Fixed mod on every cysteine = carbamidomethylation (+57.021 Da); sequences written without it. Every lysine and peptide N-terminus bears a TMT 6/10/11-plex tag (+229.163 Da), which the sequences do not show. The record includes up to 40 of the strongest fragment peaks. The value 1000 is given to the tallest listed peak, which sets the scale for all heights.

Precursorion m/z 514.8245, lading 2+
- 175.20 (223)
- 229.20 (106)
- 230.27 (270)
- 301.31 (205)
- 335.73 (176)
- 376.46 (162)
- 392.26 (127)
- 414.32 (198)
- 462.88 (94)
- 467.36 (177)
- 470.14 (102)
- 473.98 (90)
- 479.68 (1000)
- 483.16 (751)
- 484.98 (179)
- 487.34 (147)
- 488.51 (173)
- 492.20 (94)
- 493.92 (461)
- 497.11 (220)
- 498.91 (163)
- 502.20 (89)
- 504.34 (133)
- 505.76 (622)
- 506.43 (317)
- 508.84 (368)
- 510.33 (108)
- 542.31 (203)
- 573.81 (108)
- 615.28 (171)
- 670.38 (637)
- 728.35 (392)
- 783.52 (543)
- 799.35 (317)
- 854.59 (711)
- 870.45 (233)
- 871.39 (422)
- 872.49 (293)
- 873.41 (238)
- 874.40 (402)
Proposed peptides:
  ALQQLAR	secure
PTMs: only the fixed ones
Theoretical neutral mass: 1027.6341 Da
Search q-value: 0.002
From protein: Leucine zipper putative tumor suppressor 1 (Lzts1, P60853)
Position in protein: 566-572
Peaks accounted for: 175.20 y1, 229.20 y2-NH3, 301.31 b1, 414.32 b2, 487.34 y4, 505.76 p-H2O++, 542.31 b3, 615.28 y5, 670.38 b4, 728.35 y6, 783.52 b5, 854.59 b6

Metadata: The sample originates from Mus musculus. Proteins were subjected to digestion with trypsin. Fragmentation | CID. The fragment scans are low resolution (about ±0.5 m/z).